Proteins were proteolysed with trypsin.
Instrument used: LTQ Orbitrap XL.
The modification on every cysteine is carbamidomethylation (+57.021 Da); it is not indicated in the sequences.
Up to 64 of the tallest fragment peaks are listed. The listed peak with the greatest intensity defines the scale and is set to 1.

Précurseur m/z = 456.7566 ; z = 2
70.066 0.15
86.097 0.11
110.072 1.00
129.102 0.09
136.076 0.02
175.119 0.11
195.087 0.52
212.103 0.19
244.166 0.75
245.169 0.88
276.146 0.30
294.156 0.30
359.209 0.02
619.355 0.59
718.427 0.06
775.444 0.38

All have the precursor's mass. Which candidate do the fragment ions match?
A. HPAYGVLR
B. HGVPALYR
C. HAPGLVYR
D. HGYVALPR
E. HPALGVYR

Candidate B, HGVPALYR.

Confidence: 0.99
Peak assignments: 110.07 Imm-H | 619.36 y5 | 195.09 b2 | 775.44 y7 | 276.15 b3-H2O | 294.16 b3 | 70.07 Imm-P | 175.12 y1 | 86.10 Imm-L/I | 718.43 y6 | 136.08 Imm-Y